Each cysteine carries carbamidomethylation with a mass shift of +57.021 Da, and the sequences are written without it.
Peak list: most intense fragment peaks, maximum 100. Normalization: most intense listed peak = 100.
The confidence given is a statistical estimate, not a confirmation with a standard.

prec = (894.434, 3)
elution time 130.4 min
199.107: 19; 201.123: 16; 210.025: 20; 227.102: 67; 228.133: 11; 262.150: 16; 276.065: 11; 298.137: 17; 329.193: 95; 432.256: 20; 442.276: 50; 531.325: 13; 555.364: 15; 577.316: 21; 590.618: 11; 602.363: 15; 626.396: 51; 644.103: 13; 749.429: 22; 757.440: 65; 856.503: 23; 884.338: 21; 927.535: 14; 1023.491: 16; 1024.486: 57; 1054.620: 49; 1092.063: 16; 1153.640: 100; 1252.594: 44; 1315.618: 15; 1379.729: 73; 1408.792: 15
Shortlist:
1) QDSDFQYLTGFPEPEAVMALIPGR - probable
PTMs: none | Molecular formula: C121H181N29O38S | Calculated mass: 2680.2843 Da | Protein: Xaa-Pro aminopeptidase (pepP, Q9HTW6) | Protein positions: 46-69 | Organism: Pseudomonas aeruginosa | Observed mass: 2680.280 Da | Order not fixed by the main ion series: Q1-Y7, L8-F11, P12-E13, P14-E15, P22-R24
Peak identities:
* 199.107 = internal PE-CO
* 227.102 = internal PE
* 298.137 = internal PEA
* 329.193 = y3
* 442.276 = y4
* 555.364 = y5
* 577.316 = y11 2+
* 626.396 = y6
* 757.440 = y7
* 856.503 = y8
* 884.338 = b7
* 927.535 = y9
* 1153.640 = y11
* 1379.729 = y13

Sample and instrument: The sample originates from Pseudomonas aeruginosa PAO1. Proteolytic enzyme: trypsin. MS used: Q Exactive.